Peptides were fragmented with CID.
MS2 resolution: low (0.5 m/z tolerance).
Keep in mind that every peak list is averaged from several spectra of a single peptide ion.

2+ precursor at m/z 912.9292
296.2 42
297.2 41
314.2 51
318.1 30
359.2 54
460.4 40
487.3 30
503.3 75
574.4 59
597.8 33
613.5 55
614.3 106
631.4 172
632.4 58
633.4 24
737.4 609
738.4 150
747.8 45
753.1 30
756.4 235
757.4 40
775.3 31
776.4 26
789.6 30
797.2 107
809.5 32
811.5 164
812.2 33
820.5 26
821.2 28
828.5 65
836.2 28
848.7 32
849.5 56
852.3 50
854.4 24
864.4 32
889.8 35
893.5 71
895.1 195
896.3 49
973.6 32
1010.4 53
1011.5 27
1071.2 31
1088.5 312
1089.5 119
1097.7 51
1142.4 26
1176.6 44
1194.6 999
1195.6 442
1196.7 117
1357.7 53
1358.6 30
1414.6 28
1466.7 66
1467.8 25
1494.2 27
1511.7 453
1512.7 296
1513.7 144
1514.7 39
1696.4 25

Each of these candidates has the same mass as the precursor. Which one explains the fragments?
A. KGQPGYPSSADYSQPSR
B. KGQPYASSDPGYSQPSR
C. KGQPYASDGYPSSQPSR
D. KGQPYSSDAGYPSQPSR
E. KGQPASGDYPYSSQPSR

KGQPGYPSSADYSQPSR, choice A. b and y ions matched to peaks: 21 for A, 14 for B, 11 for C, 11 for D and 11 for E.

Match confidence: 0.99
Assignments:
y3 359.2
y4 487.3
y5 574.4
y6 737.4
y7 852.3
y9 1010.4
y11 1194.6
y11^2+ 597.8
y12 1357.7
y13 1414.6
y14 1511.7
y14^2+ 756.4
y15^2+ 820.5
b3 314.2
b6 631.4
b10 973.6
b11 1088.5
b14 1466.7
y11-H2O 1176.6
y15-H2O^2+ 811.5
b3-H2O 296.2
b6-NH3 614.3
b6 13C 632.4
y6 13C 738.4
y9 13C 1011.5
b11 13C 1089.5
y11 13C 1195.6
y12 13C 1358.6
b14 13C 1467.8
y14 13C 1512.7